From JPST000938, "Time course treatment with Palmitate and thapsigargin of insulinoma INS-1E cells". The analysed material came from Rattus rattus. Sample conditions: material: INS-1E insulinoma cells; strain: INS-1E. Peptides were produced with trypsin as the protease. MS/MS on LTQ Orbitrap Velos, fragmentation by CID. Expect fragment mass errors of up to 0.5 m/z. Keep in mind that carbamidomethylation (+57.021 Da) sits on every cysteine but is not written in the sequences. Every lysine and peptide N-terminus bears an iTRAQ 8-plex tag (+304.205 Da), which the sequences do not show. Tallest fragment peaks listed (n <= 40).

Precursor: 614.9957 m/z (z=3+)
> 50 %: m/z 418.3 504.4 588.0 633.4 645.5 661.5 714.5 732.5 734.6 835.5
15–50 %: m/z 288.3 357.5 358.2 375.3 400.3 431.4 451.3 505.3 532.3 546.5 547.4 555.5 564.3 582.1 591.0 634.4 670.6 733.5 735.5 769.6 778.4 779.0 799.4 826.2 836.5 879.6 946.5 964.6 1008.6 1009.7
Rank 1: IGGLSFETTEESLR
Certainty: 99%
Molecular formula: C73[13C]7H131N20[15N]O28 | Calculated monoisotopic mass: 1841.9678 Da | Intensity explained: 69% | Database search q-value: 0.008 | From protein: Heterogeneous nuclear ribonucleoproteins A2/B1 (Hnrnpa2b1, A7VJC2) | Residues: 25-38 | Observed mass: 1841.965 Da | Peptide ends: one end was not made by the enzyme | Order not fixed by the main ion series: I1-G3, L13-R14
Peaks accounted for: 288.3 is y2, 375.3 is y3, 504.4 is y4, 633.4 is y5, 835.5 is y7, 964.6 is y8, 532.3 is b3, 645.5 is b4, 732.5 is b5, 879.6 is b6, 1008.6 is b7, 555.5 is b8++, 670.6 is b10++, 778.4 is b12++, 358.2 is y3-NH3, 591.0 is y10-H2O++, 714.5 is b5-H2O, 546.5 is b8-H2O++, 661.5 is b10-H2O++, 769.6 is b12-H2O++, 418.3 is y7++ or b1, 505.3 is y4 M+1, 634.4 is y5 M+1, 733.5 is b5 M+1, 836.5 is y7 M+1, 1009.7 is b7 M+1